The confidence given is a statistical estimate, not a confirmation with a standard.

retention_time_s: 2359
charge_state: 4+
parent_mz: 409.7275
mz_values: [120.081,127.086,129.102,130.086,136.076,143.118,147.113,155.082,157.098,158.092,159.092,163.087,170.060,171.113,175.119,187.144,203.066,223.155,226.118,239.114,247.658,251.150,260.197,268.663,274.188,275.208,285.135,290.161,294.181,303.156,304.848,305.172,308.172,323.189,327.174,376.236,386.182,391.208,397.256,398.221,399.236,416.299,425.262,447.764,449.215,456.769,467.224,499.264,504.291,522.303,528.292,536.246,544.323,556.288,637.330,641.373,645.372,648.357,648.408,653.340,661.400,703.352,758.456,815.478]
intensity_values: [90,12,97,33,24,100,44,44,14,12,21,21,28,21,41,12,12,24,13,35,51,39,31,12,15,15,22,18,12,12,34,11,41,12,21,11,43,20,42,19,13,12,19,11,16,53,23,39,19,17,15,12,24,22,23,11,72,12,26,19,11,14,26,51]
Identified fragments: y1 +K = 147.113, y2 +I = 260.197, y3 +H = 397.256, y4 +F = 544.323, y5 +T = 645.372, y5^2 = 323.189, y6 +L = 758.456, y7 +G = 815.478, y8^2 +P = 456.769, y8^3 = 304.848, b2 +GL = 171.113, b3 +H = 308.172, b5 +TL = 522.303, b6 +D = 637.330, y1-18 = 129.102, y1-17 = 130.086, y7-18^2 = 399.236, y8-18^2 = 447.764, b3-18 = 290.161, b4-18 = 391.208, b5-18 = 504.291, a2 = 143.118, int PG-28 = 127.086, int PG = 155.082, int DS = 203.066, int LH-28 = 223.155, int HT = 239.114, int LH = 251.150, int FH = 285.135, int TFH = 386.182, int FHI = 398.221, int HTLD = 467.224, int LTFH = 499.264, int PGLTFH = 653.340, imm. F = 120.081
Interpretation: GLHTLDSPGLTFHIK
Estimated confidence: 99%
Mass error: +1.7 ppm | Bond coverage: 12 of 14 | Species: Homo sapiens

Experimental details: Organism: Homo sapiens. The sample: clinical group: histologically normal; time: adult; material: natural killer cells; extract: basic reversed-phase peptide fractionation; method: basic reversed-phase fractionation, LTQ Orbitrap Elite; fraction: 20. Fragment ions were generated by HCD.